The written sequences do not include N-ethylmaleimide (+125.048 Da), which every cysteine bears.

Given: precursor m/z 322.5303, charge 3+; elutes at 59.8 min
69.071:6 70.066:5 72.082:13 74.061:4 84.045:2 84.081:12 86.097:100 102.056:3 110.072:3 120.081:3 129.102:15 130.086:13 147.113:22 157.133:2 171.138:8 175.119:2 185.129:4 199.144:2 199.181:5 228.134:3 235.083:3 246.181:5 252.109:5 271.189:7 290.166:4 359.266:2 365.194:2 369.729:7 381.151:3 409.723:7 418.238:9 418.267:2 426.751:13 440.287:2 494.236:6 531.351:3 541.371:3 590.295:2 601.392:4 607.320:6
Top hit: INHELLVK
ID confidence: 99%
Elemental formula: C44H76N12O12
Calculated monoisotopic mass: 964.5706 Da
Mass error: -1.5 ppm
Intensity explained: 79%
Cleavages seen: 7 of 7
Observed mass: 964.569 Da
Ions assigned: 147.113 [y1 +K], 74.061 [y1++], 246.181 [y2 +V], 359.266 [y3 +L], 601.392 [y5 +EL], 369.729 [y6++ +H], 426.751 [y7++ +N], 228.134 [b2 +IN], 365.194 [b3 +H], 494.236 [b4 +E], 607.320 [b5 +L], 129.102 [y1-H2O], 130.086 [y1-NH3], 418.238 [y7-NH3++], 590.295 [b5-NH3], 252.109 [internal NH], 381.151 [internal NHE], 72.082 [Imm-V], 84.045 [Imm-E-H2O], 84.081 [Imm-K-NH3], 86.097 [Imm-L/I], 102.056 [Imm-E], 110.072 [Imm-H]

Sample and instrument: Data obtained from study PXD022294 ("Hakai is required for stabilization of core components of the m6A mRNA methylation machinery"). Sampled organism(s): Drosophila melanogaster. Sample details: strain: S2R+; material: cells; genotype: control knockdown (lacZ dsRNA). For digestion, trypsin was used. Mass spectrometer: Q Exactive Plus. Fragmentation method: HCD.